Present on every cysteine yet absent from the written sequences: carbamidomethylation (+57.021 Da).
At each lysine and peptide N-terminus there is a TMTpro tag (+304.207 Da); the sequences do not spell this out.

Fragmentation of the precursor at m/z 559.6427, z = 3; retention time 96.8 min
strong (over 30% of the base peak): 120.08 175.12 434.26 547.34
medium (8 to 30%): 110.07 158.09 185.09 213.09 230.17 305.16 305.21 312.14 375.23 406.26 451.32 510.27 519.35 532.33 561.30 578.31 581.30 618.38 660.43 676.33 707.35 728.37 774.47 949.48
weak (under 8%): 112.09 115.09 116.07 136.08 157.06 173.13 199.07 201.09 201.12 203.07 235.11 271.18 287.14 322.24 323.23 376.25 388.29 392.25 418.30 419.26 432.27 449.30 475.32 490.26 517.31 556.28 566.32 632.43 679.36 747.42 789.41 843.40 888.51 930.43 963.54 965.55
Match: ELINNLDADSLR
Probability: 99%
Elemental formula: C65[13C]7H122N18[15N]2O25
Monoisotopic mass: 1675.9066 Da
Matched intensity: 48%
Source protein: S1 RNA-binding domain-containing protein 1 (SRBD1, Q8N5C6)
Organism: Homo sapiens
Order not shown by the fragments: S10-L11
Fragment assignments:
112.09	imm R-NH3
158.09	y1-NH3
173.13	SL-CO internal
175.12	y1
201.12	SL internal
203.07	DS internal
271.18	y2-NH3
305.21	tag ion
375.23	y3
406.26	a1
434.26	b1
490.26	y4
519.35	a2
547.34	b2
561.30	y5
632.43	a3
660.43	b3
676.33	y6
774.47	b4
789.41	y7
888.51	b5
Looks chimeric with: ELAESDFASTFR (3+), giving y4 510.27, y5 581.30, b3 618.38, y6 728.37, b4 747.42, y7 843.40, y8 930.43, b6 949.48

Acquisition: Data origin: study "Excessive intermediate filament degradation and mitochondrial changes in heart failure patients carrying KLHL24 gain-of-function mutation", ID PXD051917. The material is from Homo sapiens. The digest was prepared with trypsin. Peptides were fragmented with HCD and the spectra were recorded on Orbitrap Exploris 480.